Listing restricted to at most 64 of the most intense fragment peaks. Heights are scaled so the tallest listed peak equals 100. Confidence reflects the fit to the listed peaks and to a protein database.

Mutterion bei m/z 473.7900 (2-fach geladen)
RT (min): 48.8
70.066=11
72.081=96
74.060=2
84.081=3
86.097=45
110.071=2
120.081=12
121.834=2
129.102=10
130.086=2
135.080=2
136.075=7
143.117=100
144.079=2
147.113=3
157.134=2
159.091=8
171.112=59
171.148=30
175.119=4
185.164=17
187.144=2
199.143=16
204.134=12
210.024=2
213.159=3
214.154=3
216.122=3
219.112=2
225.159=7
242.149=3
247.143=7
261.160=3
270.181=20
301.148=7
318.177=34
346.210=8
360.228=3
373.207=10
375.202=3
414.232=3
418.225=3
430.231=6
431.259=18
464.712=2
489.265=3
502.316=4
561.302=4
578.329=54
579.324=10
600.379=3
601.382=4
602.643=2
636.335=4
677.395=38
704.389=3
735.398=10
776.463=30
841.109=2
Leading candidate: AVVVFLNGK (secure, 99%)
Modifications: none; Precursor mass error: +0.7 ppm; Explained intensity: 81%; From protein: Glycogen debranching enzyme GlgX (RAM_13170, A0A9R0U7U9); Protein positions: 616-624; Precursor neutral mass: 945.565 Da
What each peak is:
| m/z | ion |
|---|---|
| 72.081 | imm V |
| 84.081 | imm K-NH3 |
| 86.097 | imm L/I |
| 120.081 | imm F |
| 129.102 | y1-H2O |
| 130.086 | y1-NH3 |
| 143.117 | a2 |
| 147.113 | y1 |
| 171.112 | b2 |
| 171.148 | int(VV-CO) |
| 199.143 | int(VV) |
| 204.134 | y2 |
| 247.143 | int(VF) |
| 261.160 | int(FL) |
| 270.181 | b3 |
| 301.148 | y3-NH3 |
| 318.177 | y3 |
| 346.210 | int(VVF) |
| 360.228 | int(VFL) |
| 375.202 | int(FLN) |
| 414.232 | y4-NH3 |
| 431.259 | y4 |
| 561.302 | y5-NH3 |
| 578.329 | y5 |
| 677.395 | y6 |
| 776.463 | y7 |

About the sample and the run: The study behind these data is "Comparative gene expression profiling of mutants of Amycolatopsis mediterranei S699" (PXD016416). Sample from Amycolatopsis mediterranei S699. Sample details: material: cells. Proteolytic enzyme: trypsin. The mass spectrometer was Q Exactive.